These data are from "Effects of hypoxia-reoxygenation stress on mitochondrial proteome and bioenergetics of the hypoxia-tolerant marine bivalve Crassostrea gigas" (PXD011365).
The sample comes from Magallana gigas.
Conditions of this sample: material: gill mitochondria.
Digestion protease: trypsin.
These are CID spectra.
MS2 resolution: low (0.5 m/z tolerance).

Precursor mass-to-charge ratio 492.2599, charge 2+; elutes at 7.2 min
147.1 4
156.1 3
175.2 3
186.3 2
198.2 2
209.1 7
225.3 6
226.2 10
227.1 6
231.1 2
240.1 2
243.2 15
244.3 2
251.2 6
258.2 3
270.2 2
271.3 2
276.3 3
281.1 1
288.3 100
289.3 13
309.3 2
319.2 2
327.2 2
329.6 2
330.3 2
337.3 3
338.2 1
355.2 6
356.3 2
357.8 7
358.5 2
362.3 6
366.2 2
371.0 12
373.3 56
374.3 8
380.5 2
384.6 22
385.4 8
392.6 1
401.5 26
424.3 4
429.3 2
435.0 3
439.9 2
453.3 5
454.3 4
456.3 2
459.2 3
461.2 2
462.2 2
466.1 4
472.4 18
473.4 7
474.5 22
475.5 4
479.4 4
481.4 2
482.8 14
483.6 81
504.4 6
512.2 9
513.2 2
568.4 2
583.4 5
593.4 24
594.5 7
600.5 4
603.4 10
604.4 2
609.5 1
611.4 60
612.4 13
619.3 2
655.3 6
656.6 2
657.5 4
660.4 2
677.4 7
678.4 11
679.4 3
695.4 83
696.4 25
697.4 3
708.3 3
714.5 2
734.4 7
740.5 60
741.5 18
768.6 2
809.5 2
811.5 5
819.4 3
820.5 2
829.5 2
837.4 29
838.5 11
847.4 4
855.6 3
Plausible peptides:
- [Gln->pyro-Glu]-QASGGKVPEK - very strong
Modifications: cyclisation to pyroglutamate on the N-terminus | Precursor error: -3.2 ppm | Explained intensity: 38% | Bonds covered: 8 of 9 | Source protein: DM9-containing protein-2CgDM9CP-2 (A0A2L2BH67) | Protein positions: 82-91 | Protein's organism: Magallana gigas | Precursor neutral mass: 982.505 Da
Annotation: y1+ = 147.1, y2-H2O+ = 258.2, b3+ = 270.2, y2+ = 276.3, y3-H2O+ = 355.2, y3+ = 373.3, y3+ isotope = 374.3, y8++ = 401.5, y4+ = 472.4, y4+ isotope = 473.4, parent-H2O++ = 483.6, b6+ = 512.2, b6+ isotope = 513.2, b7-H2O+ = 593.4, b7-H2O+ isotope = 594.5, y5+ = 600.5, b7+ = 611.4, b7+ isotope = 612.4, y6+ = 657.5, b9-H2O+ = 819.4, b9+ = 837.4, b9+ isotope = 838.5